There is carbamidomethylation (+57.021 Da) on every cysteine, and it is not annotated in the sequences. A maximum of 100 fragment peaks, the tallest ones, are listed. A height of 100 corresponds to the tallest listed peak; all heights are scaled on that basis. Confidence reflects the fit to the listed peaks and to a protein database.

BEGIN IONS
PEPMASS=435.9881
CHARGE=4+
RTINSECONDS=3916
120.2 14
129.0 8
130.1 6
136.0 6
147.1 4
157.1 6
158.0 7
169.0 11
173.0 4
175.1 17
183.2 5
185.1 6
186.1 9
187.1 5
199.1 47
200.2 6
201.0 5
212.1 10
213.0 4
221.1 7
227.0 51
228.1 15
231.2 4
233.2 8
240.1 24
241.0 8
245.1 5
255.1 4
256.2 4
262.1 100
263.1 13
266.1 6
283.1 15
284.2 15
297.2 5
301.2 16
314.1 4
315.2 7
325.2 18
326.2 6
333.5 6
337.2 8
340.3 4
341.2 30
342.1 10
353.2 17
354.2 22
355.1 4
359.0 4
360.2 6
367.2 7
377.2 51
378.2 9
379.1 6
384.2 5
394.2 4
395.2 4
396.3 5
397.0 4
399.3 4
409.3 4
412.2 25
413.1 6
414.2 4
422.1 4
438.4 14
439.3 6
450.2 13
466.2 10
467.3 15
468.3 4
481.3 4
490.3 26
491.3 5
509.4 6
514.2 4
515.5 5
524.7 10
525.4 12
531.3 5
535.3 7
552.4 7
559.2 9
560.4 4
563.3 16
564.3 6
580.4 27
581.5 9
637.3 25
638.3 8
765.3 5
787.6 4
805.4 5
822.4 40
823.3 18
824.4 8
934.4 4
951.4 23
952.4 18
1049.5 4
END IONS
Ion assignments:
y_1 175.1
y_2 262.1
y_3 377.2
y_4 490.3
y_5 637.3
y_6 765.3
y_7 822.4
y_8 951.4
y_9 2+ 524.7
b_2 227.0
b_3 341.2
b_4 438.4
b_5 509.4
b_6 580.4
y_1-H2O 157.1
y_2-NH3 245.1
y_8-H2O 2+ 467.3
b_6-NH3 563.3
a_2 199.1
F immonium 120.2
y_3 isotope 378.2
b_6-NH3 isotope 564.3
y_5 isotope 638.3
y_7 isotope 823.3
Proposed sequence: ILNPAAIPEGQFIDSR
Match probability: 0.99
Calculated mass: 1739.9206 Da
Precursor error: +1.5 ppm
Matched intensity: 49%
Bonds covered: 14 of 15
Protein match: Myosin-7 (MYH7, P12883)
Position in protein: 724-739
Protein's organism: Homo sapiens

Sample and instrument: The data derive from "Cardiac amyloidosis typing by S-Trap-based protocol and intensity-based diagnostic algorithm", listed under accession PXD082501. Derived from Homo sapiens. Sample conditions: material: endomyocardial biopsy, amyloid-rich microdissected area; clinical group: cardiac amyloidosis; extract: S-Trap tryptic digest. Cleavage enzyme: trypsin. Run on Orbitrap Fusion, fragmented with HCD. Low-resolution MS/MS; allow 0.5 m/z on fragment masses.